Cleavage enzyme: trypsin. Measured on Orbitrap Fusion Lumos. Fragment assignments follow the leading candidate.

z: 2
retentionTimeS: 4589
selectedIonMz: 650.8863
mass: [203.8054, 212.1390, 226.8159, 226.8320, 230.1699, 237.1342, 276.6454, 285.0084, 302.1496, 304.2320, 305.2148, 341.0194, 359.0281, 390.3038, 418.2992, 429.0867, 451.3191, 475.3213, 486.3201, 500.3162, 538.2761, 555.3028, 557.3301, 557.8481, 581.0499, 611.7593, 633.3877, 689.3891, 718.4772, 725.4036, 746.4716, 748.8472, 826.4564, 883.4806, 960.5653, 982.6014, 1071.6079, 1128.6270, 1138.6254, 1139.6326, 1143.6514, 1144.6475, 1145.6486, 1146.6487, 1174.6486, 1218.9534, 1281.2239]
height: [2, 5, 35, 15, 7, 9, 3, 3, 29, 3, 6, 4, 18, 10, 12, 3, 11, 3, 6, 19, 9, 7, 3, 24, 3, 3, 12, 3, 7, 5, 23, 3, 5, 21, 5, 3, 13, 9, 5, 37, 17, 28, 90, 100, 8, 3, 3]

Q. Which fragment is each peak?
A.
y2 302.1496
whole tag 305.2148
a1 390.3038
b1 418.2992
b2 475.3213
b7 2+ 500.3162
y4-NH3 538.2761
y4 555.3028
b4 633.3877
a5 718.4772
y6 725.4036
b5 746.4716
y7 826.4564
y8 883.4806
b7-NH3 982.6014

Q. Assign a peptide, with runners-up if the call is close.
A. (tmtpro)-IGTGLPRPW (confidence 0.99)

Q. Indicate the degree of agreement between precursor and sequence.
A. The calculated value is m/z 650.8885, and the resulting error is -3.3 ppm.